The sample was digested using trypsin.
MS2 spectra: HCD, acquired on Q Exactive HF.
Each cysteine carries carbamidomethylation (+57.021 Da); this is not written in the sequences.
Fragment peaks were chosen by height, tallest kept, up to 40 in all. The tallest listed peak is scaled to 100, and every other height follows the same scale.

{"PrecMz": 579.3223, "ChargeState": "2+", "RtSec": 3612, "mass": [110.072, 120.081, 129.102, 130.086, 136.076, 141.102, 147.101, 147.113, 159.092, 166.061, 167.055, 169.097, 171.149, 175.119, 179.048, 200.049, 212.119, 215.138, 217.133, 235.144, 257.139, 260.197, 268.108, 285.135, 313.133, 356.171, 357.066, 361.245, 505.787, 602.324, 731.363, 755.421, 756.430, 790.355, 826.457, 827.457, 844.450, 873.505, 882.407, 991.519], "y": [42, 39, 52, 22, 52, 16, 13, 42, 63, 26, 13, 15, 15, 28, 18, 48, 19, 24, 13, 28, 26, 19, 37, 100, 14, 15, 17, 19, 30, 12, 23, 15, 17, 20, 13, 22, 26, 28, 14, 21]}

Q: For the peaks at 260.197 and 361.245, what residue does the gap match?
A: The separation is 101.048, consistent with threonine (T) at residue mass 101.048.

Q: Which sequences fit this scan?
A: FHANDVLTIK [almost certain]

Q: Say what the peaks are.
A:
285.135,b2+
129.102,y1-H2O+
110.072,immonium H
147.113,y1+
120.081,immonium F
505.787,y9++
873.505,y8+
257.139,a2+
130.086,y1-NH3+
361.245,y3+
260.197,y2+
356.171,b3+